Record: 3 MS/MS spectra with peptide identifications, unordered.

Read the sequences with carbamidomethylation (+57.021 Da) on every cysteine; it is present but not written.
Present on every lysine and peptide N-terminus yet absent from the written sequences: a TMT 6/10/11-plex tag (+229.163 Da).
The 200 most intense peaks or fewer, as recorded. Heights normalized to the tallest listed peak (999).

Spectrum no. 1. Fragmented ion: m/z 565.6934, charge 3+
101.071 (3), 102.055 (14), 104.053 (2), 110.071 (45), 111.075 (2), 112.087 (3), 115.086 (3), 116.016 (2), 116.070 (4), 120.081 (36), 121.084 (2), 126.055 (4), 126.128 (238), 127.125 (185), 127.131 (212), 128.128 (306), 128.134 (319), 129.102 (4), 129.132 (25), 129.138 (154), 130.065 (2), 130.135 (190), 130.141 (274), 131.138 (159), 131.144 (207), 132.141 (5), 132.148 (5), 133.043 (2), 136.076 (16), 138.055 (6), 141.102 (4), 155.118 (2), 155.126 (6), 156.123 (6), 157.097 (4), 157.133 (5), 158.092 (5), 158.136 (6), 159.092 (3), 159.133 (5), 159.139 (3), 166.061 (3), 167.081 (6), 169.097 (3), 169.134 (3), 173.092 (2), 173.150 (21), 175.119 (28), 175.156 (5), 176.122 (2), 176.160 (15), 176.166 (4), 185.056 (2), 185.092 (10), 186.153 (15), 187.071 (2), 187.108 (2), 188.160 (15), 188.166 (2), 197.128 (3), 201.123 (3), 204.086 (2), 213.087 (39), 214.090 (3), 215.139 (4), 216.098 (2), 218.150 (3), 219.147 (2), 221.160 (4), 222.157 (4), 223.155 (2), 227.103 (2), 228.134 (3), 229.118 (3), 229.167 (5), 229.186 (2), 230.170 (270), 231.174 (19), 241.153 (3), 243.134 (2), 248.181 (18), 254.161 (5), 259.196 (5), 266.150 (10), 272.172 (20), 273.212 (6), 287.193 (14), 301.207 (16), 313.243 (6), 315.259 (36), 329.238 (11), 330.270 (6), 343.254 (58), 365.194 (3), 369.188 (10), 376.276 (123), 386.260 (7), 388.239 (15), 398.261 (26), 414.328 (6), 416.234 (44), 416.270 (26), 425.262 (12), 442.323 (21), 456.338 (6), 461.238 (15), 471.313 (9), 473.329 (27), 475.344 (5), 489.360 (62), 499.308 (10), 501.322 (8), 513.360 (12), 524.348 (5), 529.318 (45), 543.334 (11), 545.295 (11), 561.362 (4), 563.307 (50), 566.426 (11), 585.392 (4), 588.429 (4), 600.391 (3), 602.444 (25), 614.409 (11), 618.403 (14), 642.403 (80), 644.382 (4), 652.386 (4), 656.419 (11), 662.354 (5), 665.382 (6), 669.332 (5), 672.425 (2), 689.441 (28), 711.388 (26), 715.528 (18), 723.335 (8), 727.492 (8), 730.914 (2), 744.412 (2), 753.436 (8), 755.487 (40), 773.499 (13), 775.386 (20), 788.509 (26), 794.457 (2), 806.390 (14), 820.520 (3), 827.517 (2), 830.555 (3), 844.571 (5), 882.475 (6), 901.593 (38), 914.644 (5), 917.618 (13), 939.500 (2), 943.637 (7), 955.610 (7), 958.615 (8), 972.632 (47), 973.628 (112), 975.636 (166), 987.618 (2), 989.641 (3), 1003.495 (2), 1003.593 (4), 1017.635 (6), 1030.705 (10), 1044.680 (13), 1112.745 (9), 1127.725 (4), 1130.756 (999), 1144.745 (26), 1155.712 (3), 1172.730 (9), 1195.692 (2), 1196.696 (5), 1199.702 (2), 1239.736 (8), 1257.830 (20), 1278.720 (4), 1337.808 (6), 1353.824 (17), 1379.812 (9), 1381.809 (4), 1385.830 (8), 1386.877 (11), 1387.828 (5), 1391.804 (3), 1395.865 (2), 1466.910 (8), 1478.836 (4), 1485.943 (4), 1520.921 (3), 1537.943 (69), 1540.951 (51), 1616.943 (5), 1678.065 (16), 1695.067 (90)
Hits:
#1 ILKETEFK: probable
Mods: only the fixed ones; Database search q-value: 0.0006; Source protein: Epidermal growth factor receptor (EGFR, P00533); Protein's organism: Homo sapiens
Fragment annotation: 376.276 y(1), 652.386 y(3), 753.436 y(4), 882.475 y(5), 1239.736 y(6), 343.254 b(1), 456.338 b(2), 1172.730 b(6), 1155.712 b(6)-NH3, 315.259 a(1), 1695.067 p, 102.055 E immonium, 120.081 F immonium, 230.170 tag ion, 126.128 tag reporter, 127.125 tag reporter, 127.131 tag reporter, 128.128 tag reporter, 128.134 tag reporter, 129.132 tag reporter, 129.138 tag reporter, 130.135 tag reporter, 130.141 tag reporter, 131.138 tag reporter, 131.144 tag reporter, 121.084 F immonium iso1, 132.141 tag reporter iso1, 132.148 tag reporter iso1, 231.174 tag ion iso1

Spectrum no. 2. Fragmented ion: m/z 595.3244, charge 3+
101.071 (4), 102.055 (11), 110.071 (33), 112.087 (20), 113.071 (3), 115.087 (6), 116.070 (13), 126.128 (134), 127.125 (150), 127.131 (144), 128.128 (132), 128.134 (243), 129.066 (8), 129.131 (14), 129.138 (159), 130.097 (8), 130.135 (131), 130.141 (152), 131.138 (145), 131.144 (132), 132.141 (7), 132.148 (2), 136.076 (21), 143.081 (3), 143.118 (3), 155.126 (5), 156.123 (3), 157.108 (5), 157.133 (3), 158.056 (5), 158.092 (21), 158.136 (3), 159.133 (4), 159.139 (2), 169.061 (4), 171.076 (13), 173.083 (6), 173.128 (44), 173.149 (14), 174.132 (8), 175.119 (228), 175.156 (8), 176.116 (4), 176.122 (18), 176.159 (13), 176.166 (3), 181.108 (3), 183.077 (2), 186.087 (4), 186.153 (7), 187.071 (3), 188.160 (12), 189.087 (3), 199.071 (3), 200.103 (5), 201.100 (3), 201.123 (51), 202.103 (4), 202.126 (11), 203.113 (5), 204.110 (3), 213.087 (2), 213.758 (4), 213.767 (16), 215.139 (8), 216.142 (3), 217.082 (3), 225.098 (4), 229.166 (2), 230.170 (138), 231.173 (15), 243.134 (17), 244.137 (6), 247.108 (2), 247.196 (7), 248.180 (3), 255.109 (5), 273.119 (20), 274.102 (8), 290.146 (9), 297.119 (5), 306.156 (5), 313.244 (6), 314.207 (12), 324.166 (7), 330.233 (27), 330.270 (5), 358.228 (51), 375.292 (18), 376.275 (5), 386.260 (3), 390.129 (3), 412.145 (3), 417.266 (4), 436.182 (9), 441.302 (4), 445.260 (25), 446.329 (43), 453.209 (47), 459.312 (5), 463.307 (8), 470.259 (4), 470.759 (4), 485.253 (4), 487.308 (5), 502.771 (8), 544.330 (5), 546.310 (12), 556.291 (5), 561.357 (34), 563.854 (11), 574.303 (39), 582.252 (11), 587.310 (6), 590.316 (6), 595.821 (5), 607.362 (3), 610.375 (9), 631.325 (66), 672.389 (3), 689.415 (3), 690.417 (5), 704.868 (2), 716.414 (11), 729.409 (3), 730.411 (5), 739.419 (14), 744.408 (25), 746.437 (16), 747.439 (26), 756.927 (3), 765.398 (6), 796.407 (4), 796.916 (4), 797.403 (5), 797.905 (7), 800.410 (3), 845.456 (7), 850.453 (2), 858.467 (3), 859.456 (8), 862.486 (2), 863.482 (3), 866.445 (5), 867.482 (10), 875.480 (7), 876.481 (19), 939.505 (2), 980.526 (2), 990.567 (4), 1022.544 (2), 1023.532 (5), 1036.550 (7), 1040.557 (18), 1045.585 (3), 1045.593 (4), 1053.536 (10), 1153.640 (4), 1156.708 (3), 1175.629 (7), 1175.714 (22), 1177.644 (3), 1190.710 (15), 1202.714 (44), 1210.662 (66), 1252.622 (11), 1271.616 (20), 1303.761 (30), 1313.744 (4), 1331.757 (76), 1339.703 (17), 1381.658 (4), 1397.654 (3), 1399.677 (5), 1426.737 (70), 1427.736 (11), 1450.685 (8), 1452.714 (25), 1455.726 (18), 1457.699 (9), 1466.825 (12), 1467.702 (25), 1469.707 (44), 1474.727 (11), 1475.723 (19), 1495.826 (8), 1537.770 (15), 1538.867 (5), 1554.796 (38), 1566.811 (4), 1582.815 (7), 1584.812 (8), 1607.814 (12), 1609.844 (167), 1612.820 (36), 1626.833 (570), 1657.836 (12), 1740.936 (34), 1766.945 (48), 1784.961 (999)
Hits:
#1 QSEGLTKEYDR: secure
Mods: only the fixed ones; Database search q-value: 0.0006; Source protein: B-cell receptor-associated protein 31 (BCAP31, P51572); Protein's organism: Homo sapiens
Fragment annotation: 175.119 y(1), 290.146 y(2), 453.209 y(3), 582.252 y(4), 939.505 y(5), 470.259 y(5)²⁺, 1040.557 y(6), 1153.640 y(7), 1210.662 y(8), 1339.703 y(9), 1426.737 y(10), 358.228 b(1), 445.260 b(2), 574.303 b(3), 631.325 b(4), 744.408 b(5), 845.456 b(6), 1202.714 b(7), 1331.757 b(8), 1609.844 b(10), 157.108 y(1)-H2O, 158.092 y(1)-NH3, 273.119 y(2)-NH3, 436.182 y(3)-NH3, 1022.544 y(6)-H2O, 1023.532 y(6)-NH3, 704.868 y(10)-H2O²⁺, 556.291 b(3)-H2O, 1313.744 b(8)-H2O, 796.916 b(10)-NH3²⁺, 330.233 a(1), 417.266 a(2), 546.310 a(3), 716.414 a(5), 1303.761 a(8), 274.102 internal SEG, 765.398 internal KEYD, 101.071 Q immonium, 102.055 E immonium, 112.087 R-NH3 immonium, 136.076 Y immonium, 230.170 tag ion, 126.128 tag reporter, 127.125 tag reporter, 127.131 tag reporter, 128.128 tag reporter, 128.134 tag reporter, 129.131 tag reporter, 129.138 tag reporter, 130.135 tag reporter, 130.141 tag reporter, 131.138 tag reporter, 131.144 tag reporter, 132.141 tag reporter iso1, 132.148 tag reporter iso1, 176.122 y(1) iso1, 231.173 tag ion iso1, 470.759 y(5)²⁺ iso1, 1427.736 y(10) iso1

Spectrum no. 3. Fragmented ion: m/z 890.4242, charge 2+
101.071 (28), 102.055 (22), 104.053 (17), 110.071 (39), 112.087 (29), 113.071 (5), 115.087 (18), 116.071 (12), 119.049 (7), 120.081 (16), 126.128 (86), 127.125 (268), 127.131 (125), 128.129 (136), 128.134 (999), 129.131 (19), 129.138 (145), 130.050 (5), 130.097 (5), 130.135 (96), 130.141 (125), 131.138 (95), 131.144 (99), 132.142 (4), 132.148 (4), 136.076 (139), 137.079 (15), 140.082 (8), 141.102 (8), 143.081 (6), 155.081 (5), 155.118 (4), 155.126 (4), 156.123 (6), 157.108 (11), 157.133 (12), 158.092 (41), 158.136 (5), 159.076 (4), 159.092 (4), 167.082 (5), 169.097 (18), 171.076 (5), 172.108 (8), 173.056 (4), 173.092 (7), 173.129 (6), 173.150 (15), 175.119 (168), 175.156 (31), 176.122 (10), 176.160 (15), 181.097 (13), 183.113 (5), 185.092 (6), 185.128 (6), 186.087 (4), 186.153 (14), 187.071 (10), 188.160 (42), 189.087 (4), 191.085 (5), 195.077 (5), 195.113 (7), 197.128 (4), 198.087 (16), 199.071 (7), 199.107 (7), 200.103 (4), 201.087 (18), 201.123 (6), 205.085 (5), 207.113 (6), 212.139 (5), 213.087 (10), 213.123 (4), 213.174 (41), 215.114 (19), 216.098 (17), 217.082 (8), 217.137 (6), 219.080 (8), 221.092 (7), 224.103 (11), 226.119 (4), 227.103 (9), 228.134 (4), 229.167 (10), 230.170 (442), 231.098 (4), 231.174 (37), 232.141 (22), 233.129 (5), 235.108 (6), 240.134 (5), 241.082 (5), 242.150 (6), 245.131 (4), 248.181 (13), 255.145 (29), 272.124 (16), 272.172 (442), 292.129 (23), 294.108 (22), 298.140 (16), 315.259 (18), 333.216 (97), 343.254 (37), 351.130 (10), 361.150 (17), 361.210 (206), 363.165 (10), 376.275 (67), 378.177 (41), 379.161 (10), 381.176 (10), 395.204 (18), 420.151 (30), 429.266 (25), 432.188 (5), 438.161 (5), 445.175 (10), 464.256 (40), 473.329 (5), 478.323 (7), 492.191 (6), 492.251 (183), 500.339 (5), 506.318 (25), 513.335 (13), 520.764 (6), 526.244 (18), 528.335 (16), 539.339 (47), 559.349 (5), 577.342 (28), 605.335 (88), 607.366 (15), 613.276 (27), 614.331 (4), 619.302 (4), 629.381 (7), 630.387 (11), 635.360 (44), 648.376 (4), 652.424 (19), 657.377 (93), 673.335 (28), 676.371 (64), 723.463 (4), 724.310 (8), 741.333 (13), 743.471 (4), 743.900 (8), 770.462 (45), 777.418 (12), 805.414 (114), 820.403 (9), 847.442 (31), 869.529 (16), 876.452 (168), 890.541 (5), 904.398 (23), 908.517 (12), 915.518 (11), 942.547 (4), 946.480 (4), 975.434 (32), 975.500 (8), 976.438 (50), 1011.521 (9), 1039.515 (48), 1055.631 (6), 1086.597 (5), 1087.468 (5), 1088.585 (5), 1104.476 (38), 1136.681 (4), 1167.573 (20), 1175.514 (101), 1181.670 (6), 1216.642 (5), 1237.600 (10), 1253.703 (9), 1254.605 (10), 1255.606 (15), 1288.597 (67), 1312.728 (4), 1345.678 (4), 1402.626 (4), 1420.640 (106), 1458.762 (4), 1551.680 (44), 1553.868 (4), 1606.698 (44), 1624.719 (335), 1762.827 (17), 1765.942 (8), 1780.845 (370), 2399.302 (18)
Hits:
#1 MMIAEAYQSMYGR: secure
Mods: only the fixed ones; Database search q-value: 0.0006; Source protein: Annexin A10 (ANXA10, Q9UJ72); Protein's organism: Homo sapiens
Fragment annotation: 175.119 y(1), 232.141 y(2), 395.204 y(3), 526.244 y(4), 613.276 y(5), 741.333 y(6), 904.398 y(7), 975.434 y(8), 1104.476 y(9), 1175.514 y(10), 1288.597 y(11), 361.210 b(1), 492.251 b(2), 605.335 b(3), 676.371 b(4), 805.414 b(5), 876.452 b(6), 1039.515 b(7), 1167.573 b(8), 1254.605 b(9), 157.108 y(1)-H2O, 158.092 y(1)-NH3, 215.114 y(2)-NH3, 378.177 y(3)-NH3, 724.310 y(6)-NH3, 333.216 a(1), 464.256 a(2), 577.342 a(3), 648.376 a(4), 777.418 a(5), 1011.521 a(7), 272.124 internal AEA, 361.150 internal YQS-H2O, 363.165 internal AYQ, 379.161 internal YQS, 101.071 Q immonium, 102.055 E immonium, 104.053 M immonium, 112.087 R-NH3 immonium, 136.076 Y immonium, 230.170 tag ion, 126.128 tag reporter, 127.125 tag reporter, 127.131 tag reporter, 128.129 tag reporter, 128.134 tag reporter, 129.131 tag reporter, 129.138 tag reporter, 130.135 tag reporter, 130.141 tag reporter, 131.138 tag reporter, 131.144 tag reporter, 132.142 tag reporter iso1, 132.148 tag reporter iso1, 137.079 Y immonium iso1, 176.122 y(1) iso1, 231.174 tag ion iso1, 1255.606 b(9) iso1

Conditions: Species: Homo sapiens. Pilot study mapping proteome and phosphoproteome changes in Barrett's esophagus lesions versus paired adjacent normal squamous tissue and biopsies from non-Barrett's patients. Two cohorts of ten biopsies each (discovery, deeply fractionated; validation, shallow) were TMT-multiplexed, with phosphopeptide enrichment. Digested with trypsin. Recorded on Q Exactive HF-X. Where isotope peaks gave a fragment's charge, it was converted to its singly charged m/z.